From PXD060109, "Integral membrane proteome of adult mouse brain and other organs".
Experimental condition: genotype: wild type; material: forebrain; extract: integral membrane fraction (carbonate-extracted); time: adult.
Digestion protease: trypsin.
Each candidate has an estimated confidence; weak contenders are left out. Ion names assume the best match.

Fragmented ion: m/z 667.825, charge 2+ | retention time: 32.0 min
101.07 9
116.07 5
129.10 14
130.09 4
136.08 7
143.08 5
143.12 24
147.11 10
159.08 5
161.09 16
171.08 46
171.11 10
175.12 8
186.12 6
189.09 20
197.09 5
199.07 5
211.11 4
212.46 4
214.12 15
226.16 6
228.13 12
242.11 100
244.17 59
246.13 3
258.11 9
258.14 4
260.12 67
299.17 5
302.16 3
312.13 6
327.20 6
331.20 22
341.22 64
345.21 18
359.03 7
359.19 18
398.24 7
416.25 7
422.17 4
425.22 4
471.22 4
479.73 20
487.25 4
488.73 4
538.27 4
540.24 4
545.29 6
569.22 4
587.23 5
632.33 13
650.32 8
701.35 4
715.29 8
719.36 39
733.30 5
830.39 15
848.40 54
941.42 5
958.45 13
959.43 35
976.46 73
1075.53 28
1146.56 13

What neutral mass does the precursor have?
Mass (neutral) 1333.635 Da, computed as (m/z − 1.00728) × 2.

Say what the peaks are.
- 242.11: b3-H2O
- 976.46: y9
- 260.12: b3
- 244.17: y2
- 848.40: y8
- 171.08: b2-H2O
- 719.36: y7
- 959.43: y9-NH3
- 1075.53: y10
- 143.12: int AV-CO
- 331.20: a4
- 479.73: y9-H2O 2+
- 189.09: b2
- 345.21: y3
- 359.19: b4
- 161.09: a2
- 830.39: y8-H2O
- 129.10: y1-H2O
- 1146.56: y11
- 958.45: y9-H2O
- 228.13: int VQ
- 147.11: y1
- 171.11: int AV
- 101.07: immonium Q
- 258.11: int QE
- 416.25: y4
- 398.24: y4-H2O
- 226.16: y2-H2O
- 545.29: y5
- 327.20: y3-H2O
- 159.08: int SA
- 299.17: int AVQ
- 130.09: y1-NH3
- 701.35: y7-H2O
- 488.73: y9 2+
- 258.14: int SAV
- 487.25: b5
- 538.27: y10 2+

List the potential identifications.
1) TSAVQESSEATPK | confident, 99%

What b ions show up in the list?
b2, b3, b4 and b5.

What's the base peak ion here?
m/z 242.11: b3-H2O, the first 3 residues (TSA), charge 1+ after loss of water.